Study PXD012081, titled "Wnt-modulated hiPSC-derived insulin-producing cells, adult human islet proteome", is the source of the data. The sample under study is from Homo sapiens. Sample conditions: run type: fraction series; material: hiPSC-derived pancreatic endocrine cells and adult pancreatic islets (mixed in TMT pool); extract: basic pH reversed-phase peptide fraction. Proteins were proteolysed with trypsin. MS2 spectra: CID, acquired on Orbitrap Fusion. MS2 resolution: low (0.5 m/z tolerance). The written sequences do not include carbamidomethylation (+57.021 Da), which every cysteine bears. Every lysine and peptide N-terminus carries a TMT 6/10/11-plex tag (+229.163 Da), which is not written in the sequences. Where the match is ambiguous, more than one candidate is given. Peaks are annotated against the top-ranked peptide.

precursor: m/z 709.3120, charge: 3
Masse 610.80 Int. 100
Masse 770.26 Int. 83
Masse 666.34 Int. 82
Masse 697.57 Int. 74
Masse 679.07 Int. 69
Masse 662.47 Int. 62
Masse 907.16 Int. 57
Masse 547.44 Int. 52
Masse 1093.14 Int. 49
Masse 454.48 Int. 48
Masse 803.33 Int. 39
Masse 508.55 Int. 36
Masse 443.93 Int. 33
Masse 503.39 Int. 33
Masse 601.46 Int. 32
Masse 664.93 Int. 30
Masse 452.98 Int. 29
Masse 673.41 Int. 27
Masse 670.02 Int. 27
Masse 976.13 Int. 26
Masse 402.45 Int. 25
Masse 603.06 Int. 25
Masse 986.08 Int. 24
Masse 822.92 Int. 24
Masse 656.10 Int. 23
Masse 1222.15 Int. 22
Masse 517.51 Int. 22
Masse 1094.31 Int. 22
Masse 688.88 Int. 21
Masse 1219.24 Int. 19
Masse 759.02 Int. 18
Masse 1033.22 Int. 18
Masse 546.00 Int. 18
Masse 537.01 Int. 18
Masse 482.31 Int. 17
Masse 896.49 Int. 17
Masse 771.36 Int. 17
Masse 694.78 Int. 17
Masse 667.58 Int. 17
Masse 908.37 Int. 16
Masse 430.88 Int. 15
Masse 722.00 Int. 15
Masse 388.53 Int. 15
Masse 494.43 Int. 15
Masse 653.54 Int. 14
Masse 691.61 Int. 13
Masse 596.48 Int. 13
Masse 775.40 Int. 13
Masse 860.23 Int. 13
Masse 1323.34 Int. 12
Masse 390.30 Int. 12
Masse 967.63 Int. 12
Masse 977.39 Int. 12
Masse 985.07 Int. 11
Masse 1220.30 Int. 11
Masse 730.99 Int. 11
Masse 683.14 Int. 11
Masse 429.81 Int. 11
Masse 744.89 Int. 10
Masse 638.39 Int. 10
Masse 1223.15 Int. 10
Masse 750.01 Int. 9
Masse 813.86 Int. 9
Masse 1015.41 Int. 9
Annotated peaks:
mz,ion
770.26,y5
666.34,b3
679.07,b9^2
662.47,y10^2
907.16,y6
547.44,y8^2
1093.14,y8
454.48,y6^2
803.33,b4
503.39,b2
601.46,b8-18^2
452.98,b5^2 or b9^3
822.92,b11^2
517.51,b6^2
1094.31,y8 M+1
759.02,b10^2
546.00,b7^2
482.31,y3
896.49,b12^2
771.36,y5 M+1
775.40,a4
1323.34,y10
390.30,b1
730.99,y11^2
638.39,a3
750.01,b10-18^2
813.86,b11-18^2
1015.41,b6-18
Peptide call: CLYHTEGEHCQFCR (99%)
Mods: only the fixed ones; Chemical formula: C86[13C]4H133N26[15N]O27S3; Monoisotopic mass: 2124.9131 Da; Precursor mass error: +0.5 ppm; Backbone bonds with an ion: 11 of 13; Source protein: Laminin subunit beta-1 (LAMB1, P07942); Protein positions: 1000-1013; Species: Homo sapiens; Measured neutral mass: 2124.914 Da; Residues whose order the peaks leave open: T5-E6, C13-R14